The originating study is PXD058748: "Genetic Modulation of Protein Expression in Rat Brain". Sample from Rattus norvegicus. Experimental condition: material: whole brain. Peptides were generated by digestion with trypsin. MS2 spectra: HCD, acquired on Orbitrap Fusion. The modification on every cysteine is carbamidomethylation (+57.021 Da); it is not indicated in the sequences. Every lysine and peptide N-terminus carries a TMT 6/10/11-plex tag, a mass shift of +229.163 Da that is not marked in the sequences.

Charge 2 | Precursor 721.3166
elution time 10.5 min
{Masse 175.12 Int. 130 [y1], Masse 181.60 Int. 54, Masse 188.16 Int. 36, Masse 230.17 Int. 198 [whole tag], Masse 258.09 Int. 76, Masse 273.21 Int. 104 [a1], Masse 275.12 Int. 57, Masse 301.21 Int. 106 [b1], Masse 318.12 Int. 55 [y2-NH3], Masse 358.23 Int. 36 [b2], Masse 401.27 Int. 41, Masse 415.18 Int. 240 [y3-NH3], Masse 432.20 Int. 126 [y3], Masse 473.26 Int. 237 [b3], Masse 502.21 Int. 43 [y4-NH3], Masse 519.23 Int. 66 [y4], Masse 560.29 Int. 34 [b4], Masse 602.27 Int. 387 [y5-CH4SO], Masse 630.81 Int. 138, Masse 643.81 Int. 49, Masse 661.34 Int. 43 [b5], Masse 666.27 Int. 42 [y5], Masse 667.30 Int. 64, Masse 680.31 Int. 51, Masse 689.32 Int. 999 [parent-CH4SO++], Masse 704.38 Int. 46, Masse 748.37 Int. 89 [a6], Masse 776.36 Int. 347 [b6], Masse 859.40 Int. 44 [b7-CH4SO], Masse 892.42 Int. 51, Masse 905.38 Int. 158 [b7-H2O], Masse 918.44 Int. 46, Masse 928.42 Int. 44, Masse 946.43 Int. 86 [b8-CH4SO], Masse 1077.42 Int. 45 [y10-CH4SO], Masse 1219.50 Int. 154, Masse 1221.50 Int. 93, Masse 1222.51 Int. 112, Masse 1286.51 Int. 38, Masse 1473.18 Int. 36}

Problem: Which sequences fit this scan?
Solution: AGDSTDM(+15.99)SPCR (99%)

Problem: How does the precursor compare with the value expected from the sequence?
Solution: Taking 721.3161 as the calculated m/z, the error equals +0.7 ppm.